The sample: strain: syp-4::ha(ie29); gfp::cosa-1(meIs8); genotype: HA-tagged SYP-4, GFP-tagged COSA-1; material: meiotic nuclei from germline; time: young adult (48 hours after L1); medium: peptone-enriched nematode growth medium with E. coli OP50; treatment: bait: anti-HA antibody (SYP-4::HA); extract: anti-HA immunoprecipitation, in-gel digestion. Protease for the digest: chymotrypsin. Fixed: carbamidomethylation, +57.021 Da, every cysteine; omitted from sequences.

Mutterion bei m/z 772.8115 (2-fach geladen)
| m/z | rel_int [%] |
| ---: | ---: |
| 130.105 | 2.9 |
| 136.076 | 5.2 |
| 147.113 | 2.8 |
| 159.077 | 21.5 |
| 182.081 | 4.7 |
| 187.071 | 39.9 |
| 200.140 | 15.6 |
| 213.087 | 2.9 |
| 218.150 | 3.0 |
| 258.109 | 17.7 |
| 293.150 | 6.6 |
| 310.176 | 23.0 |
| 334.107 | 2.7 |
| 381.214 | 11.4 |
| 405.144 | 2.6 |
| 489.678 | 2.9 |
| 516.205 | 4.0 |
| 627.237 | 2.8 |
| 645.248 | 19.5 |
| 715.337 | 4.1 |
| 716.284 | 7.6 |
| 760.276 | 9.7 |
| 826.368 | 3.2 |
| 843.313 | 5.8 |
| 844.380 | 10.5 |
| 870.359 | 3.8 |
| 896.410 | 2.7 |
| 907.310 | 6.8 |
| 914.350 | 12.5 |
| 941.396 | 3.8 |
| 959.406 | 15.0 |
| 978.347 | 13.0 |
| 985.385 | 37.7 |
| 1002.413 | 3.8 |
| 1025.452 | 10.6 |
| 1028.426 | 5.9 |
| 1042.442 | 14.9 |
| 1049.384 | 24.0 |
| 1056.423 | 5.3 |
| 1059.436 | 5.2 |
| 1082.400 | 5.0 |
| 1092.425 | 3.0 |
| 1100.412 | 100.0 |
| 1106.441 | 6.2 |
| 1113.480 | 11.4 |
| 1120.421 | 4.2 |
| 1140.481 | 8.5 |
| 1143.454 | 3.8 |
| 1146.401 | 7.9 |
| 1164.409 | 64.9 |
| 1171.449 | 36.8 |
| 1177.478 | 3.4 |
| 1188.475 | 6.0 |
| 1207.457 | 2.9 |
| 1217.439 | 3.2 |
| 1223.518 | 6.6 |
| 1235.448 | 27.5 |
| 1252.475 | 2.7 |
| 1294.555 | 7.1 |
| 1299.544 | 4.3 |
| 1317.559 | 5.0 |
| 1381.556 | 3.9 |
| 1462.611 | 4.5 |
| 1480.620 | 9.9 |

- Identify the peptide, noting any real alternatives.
  DAAM[Oxidation]DEREDDAKY
P(correct): 99%

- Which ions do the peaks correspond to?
  b10-CH4SO at 1100.412, b10 at 1164.409, b2 at 187.071, b9-CH4SO at 985.385, b11-CH4SO at 1171.449, b11 at 1235.448, b9 at 1049.384, y2 at 310.176, a2 at 159.077, b3 at 258.109, y3 at 381.214, y8 at 1025.452, y9 at 1140.481, b10-H2O at 1146.401, y11-CH4SO at 1294.555, y10-CH4SO at 1223.518, y2-NH3 at 293.150, Imm-Y at 136.076, y1 at 182.081, b12-CH4SO at 1299.544, int. REDD at 516.205, b8-CH4SO at 870.359, b11-H2O at 1217.439, a11 at 1207.457, y7 at 896.410, int. AM[Oxidation]D at 334.107, b4 at 405.144